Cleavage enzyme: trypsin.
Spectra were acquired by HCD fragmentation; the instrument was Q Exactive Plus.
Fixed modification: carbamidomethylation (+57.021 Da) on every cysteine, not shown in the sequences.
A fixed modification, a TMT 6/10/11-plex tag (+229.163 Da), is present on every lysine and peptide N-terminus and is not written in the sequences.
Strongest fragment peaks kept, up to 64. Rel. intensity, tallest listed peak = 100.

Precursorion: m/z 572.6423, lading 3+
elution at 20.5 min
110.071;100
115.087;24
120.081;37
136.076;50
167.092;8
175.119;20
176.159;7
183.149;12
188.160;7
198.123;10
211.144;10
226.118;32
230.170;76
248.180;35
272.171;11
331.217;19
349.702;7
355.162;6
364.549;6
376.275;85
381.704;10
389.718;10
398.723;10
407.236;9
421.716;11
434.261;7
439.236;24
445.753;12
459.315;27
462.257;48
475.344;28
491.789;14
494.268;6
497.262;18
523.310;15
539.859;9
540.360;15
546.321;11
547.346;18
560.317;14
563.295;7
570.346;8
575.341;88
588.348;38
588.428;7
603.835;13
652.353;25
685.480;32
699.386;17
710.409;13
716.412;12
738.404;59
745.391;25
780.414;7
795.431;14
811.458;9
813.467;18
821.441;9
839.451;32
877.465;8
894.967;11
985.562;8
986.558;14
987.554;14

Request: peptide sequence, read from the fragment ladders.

Converting the precursor at m/z 572.6423 (3+) to neutral mass gives 1714.905 Da.

Series: y; read from: C-terminus; start: water plus a proton (19.018):
y1 376.275: +357.257 = K(+229.16)
y2 523.310: +147.035 = M(+15.99)
y3 652.353: +129.043 = E
y4 780.414: +128.061 = Q
y5 877.465: +97.051 = P
How far from the last y ion to MH+? 838.45 = a stretch of undetermined residues

b series, read from the N-terminus, beginning at a proton (1.007):
b1 331.217: +330.210 = T with the terminal +229.16
b2 462.257: +131.040 = M
b3 575.341: +113.084 = L/I
b4 738.404: +163.063 = Y
b5 839.451: +101.047 = T

Peptide matched to the spectrum: TMLYTPQEM[Oxidation]K, computed mass 1714.904 Da. The ladders do not distinguish L from I.

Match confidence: confident
Matched peaks: 136.076 [immonium Y], 230.170 [whole tag], 331.217 [b1], 355.162 [int. PQE], 376.275 [y1], 381.704 [y4-H2O++], 407.236 [y5-CH4SO++], 434.261 [a2], 439.236 [y5++], 459.315 [y2-CH4SO], 462.257 [b2], 523.310 [y2], 547.346 [a3], 575.341 [b3], 652.353 [y3], 710.409 [a4], 716.412 [y4-CH4SO], 738.404 [b4], 780.414 [y4], 811.458 [a5], 813.467 [y5-CH4SO], 821.441 [b5-H2O], 839.451 [b5], 877.465 [y5]